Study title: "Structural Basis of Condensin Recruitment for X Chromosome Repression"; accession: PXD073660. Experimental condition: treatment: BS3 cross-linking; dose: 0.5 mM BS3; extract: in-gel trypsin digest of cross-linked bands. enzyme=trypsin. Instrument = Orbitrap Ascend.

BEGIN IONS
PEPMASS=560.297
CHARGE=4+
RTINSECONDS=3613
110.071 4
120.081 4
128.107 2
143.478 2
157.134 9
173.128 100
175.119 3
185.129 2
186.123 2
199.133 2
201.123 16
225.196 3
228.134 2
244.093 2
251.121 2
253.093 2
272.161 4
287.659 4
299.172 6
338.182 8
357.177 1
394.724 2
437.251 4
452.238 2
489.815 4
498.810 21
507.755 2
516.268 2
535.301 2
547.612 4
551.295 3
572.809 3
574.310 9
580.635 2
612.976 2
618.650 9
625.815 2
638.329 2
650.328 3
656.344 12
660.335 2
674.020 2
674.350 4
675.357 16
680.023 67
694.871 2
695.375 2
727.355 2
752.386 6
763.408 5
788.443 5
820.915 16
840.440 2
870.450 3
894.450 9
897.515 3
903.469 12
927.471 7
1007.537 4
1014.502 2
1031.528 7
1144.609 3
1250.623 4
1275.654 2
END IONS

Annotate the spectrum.
110.071 -> imm H; 157.134 -> internal LA-CO; 173.128 -> a2; 175.119 -> y1; 185.129 -> internal LA; 201.123 -> b2; 228.134 -> internal IN; 244.093 -> internal QD; 253.093 -> internal HD; 272.161 -> b3; 287.659 -> y4(2+); 299.172 -> internal AIN; 338.182 -> y2; 357.177 -> internal LQD; 394.724 -> y6(2+); 437.251 -> y3; 452.238 -> y7(2+); 507.755 -> y8-NH3(2+); 516.268 -> y8(2+); 547.612 -> y13(3+); 572.809 -> y9(2+); 574.310 -> y4; 580.635 -> y14(3+); 618.650 -> y15(3+); 638.329 -> y10(2+); 656.344 -> y16(3+); 675.357 -> y5; 680.023 -> y17(3+); 694.871 -> y11(2+); 695.375 -> y11(2+) 13C; 752.386 -> y12(2+); 788.443 -> y6; 820.915 -> y13(2+); 870.450 -> y14(2+); 903.469 -> y7; 927.471 -> y15(2+); 1014.502 -> y8-NH3; 1031.528 -> y8; 1144.609 -> y9; 1275.654 -> y10

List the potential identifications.
#1 SLAINVHDLMLQDITHVYR, firm

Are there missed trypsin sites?
No.